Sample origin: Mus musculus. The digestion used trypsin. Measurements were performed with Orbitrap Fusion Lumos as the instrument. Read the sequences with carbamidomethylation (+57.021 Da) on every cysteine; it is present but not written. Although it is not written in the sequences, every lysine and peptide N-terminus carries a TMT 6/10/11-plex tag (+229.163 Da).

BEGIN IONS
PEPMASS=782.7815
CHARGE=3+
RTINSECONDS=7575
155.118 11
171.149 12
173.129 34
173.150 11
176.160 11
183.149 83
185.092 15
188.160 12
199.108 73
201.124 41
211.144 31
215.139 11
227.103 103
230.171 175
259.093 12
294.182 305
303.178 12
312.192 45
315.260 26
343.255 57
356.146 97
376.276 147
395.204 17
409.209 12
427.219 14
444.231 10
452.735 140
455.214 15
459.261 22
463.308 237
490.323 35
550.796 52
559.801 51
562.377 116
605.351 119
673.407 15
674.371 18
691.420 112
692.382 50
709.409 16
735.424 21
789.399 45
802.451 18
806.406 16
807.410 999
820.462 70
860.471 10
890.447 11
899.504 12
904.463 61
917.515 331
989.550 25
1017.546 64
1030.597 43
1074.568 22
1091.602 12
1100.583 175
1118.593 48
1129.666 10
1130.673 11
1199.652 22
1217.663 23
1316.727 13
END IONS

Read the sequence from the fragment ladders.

The precursor's neutral mass is 2345.323 Da, given m/z 782.7815 and charge 3+.

With water plus a proton (19.018) as the starting point, the y ladder from the C-terminus reads:
y1 376.276: +357.258 = K(+229.16)
y2 463.308: +87.032 = S
y3 562.377: +99.069 = V
y4 691.420: +129.043 = E
y5 820.462: +129.042 = E
y6 917.515: +97.053 = P
y7 1030.597: +113.082 = L/I
y8 1129.666: +99.069 = V
What remains between the final y ion and the whole peptide (MH+)? 1216.66 = an unread stretch

Starting from a proton (1.007), the b series reads from the N-terminus:
b1 343.255: +342.248 = L/I with the terminal +229.16
b2 490.323: +147.068 = F
b3 605.351: +115.028 = D
b4 692.382: +87.031 = S
b5 807.410: +115.028 = D
b6 904.463: +97.053 = P
b7 1017.546: +113.083 = L/I
b8 1118.593: +101.047 = T
b9 1217.663: +99.070 = V
b10 1316.727: +99.064 = V

The matching sequence is LFDSDPITVVLPEEVSK, which has a calculated mass of 2345.314 Da. Caveat: nothing in these steps tells L from I.

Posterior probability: 0.99
Peak annotations:
m/z 173.129: TV-CO internal
m/z 183.149: PI-CO internal
m/z 199.108: PE-CO internal
m/z 201.124: TV internal
m/z 211.144: PI internal
m/z 215.139: IT internal
m/z 227.103: PE internal
m/z 230.171: tag ion
m/z 259.093: EE internal
m/z 294.182: PIT-H2O internal
m/z 312.192: PIT internal
m/z 315.260: a(1)
m/z 343.255: b(1)
m/z 356.146: PEE internal
m/z 376.276: y(1)
m/z 427.219: DPIT internal
m/z 455.214: PEEV internal
m/z 459.261: y(6)²⁺
m/z 463.308: y(2)
m/z 490.323: b(2)
m/z 562.377: y(3)
m/z 605.351: b(3)
m/z 673.407: y(4)-H2O
m/z 674.371: b(4)-H2O
m/z 691.420: y(4)
m/z 692.382: b(4)
m/z 789.399: b(5)-H2O
m/z 802.451: y(5)-H2O
m/z 807.410: b(5)
m/z 820.462: y(5)
m/z 899.504: y(6)-H2O
m/z 904.463: b(6)
m/z 917.515: y(6)
m/z 989.550: a(7)
m/z 1017.546: b(7)
m/z 1030.597: y(7)
m/z 1100.583: b(8)-H2O
m/z 1118.593: b(8)
m/z 1129.666: y(8)
m/z 1130.673: y(8) M+1
m/z 1199.652: b(9)-H2O
m/z 1217.663: b(9)
m/z 1316.727: b(10)